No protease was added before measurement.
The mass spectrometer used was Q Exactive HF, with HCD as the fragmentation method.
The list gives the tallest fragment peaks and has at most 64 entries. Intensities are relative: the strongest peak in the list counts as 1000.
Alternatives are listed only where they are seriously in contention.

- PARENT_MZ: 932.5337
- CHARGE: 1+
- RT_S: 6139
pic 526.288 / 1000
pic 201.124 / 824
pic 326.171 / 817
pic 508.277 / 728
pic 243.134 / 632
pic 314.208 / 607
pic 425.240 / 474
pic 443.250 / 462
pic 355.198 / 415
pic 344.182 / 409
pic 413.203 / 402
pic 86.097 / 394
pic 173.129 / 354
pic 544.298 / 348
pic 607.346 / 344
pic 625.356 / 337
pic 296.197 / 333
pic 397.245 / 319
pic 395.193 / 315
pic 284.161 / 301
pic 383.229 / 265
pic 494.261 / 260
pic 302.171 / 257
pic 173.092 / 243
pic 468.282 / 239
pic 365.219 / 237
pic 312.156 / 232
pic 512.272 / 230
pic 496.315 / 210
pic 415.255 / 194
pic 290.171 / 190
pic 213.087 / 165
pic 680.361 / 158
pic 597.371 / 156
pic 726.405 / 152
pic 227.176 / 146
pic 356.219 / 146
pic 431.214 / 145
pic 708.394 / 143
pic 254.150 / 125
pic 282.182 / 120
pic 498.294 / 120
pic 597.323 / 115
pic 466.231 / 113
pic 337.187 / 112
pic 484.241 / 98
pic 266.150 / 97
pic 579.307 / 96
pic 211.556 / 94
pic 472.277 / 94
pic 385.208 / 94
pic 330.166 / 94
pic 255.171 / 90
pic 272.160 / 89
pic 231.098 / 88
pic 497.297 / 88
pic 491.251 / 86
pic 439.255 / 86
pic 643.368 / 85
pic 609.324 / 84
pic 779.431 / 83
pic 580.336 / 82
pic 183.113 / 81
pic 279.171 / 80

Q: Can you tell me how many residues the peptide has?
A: A total of 9 residues.

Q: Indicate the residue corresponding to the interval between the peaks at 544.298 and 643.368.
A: The gap is 99.070, which matches valine (V), residue mass 99.068.

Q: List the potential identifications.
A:
1. SILETVTAV, 0.99

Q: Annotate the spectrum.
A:
290.171 y3+ +TAV
201.124 b2+ +SI
314.208 b3+ +L
443.250 b4+ +E
544.298 b5+ +T
643.368 b6+ +V
272.160 y3-H2O+
472.277 y5-H2O+
425.240 b4-H2O+
526.288 b5-H2O+
625.356 b6-H2O+
726.405 b7-H2O+
173.129 a2+
415.255 a4+
284.161 TVT-H2O internal
302.171 TVT internal
312.156 ETV-H2O internal
326.171 LET-H2O internal
330.166 ETV internal
344.182 LET internal
356.219 ILE internal
431.214 ETVT internal
86.097 imm(L/I)

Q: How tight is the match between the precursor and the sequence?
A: Calc. m/z 932.5299, error +4.1 ppm.

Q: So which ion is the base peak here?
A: Ion b5-H2O+ is the peak at m/z 526.288: the first 5 residues (SILET), charge 1+ after loss of water.

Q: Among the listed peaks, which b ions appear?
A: b2, b3, b4, b5 and b6.

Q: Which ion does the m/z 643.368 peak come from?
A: Peak m/z 643.368 -> b6+: the first 6 residues (SILETV), charge 1+.